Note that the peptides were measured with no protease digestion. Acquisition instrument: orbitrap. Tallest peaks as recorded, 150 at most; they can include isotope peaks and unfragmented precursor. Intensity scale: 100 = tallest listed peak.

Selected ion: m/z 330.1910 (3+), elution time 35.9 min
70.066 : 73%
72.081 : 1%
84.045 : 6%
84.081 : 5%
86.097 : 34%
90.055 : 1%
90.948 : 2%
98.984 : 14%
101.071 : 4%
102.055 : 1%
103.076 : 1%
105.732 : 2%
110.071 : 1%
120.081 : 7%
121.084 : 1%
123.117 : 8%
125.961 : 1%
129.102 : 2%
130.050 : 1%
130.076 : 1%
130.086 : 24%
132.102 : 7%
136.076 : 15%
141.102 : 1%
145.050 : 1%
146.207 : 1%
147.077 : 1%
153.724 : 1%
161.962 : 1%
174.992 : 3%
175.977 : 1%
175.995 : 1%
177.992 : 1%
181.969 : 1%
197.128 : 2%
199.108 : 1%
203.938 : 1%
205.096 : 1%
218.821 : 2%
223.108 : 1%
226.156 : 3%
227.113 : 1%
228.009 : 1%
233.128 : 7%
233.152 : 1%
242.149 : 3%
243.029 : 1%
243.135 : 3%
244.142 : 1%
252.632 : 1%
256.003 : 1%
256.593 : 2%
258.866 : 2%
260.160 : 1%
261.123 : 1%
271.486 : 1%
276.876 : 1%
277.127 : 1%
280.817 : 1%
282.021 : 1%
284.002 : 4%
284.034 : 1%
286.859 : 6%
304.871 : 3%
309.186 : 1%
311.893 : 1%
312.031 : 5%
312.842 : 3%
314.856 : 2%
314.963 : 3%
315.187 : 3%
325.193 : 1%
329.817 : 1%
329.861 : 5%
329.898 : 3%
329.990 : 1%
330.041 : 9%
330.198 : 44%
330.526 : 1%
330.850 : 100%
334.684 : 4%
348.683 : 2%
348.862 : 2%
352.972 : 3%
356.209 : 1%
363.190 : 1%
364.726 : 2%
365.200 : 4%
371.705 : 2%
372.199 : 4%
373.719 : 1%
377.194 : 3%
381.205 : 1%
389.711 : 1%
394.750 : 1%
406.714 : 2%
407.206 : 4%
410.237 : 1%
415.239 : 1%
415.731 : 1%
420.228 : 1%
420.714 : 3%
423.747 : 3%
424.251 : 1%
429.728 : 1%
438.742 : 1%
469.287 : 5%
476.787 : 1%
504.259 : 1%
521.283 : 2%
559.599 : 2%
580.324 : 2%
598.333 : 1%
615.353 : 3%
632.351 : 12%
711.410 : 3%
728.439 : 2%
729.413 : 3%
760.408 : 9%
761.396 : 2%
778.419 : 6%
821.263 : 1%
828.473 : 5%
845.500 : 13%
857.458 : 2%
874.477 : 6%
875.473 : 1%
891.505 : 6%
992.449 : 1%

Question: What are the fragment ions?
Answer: 132.10 = y1 +L, 260.16 = y2 +Q, 728.44 = y6, 364.73 = y6²⁺, 891.51 = y7 +Y, 261.12 = b2 +PY, 504.26 = b4 +SR, 252.63 = b4²⁺, 729.41 = b6 +PK, 365.20 = b6²⁺, 857.46 = b7 +Q, 242.15 = y2-H2O, 243.14 = y2-NH3, 711.41 = y6-NH3, 356.21 = y6-NH3²⁺, 874.48 = y7-NH3, 420.23 = b7-H2O²⁺, 420.71 = b7-NH3²⁺, 233.13 = a2, 226.16 = int(PK), 244.14 = int(SR), 407.21 = int(YSR), 469.29 = int(SRPK), 70.07 = Imm-P, 84.05 = Imm-Q-NH3, 84.08 = Imm-K-NH3, 86.10 = Imm-L/I, 101.07 = Imm-Q, 136.08 = Imm-Y, 875.47 = y7-NH3 iso1

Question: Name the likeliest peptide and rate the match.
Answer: {"PYSRPKQL": "95%"}

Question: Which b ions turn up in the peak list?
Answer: b2, b4, b6 and b7.

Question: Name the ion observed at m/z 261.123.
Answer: m/z 261.123 is b2: the first 2 residues (PY), charge 1+.

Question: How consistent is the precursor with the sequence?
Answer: Calculation gives m/z 330.1907, hence an error of +1.0 ppm.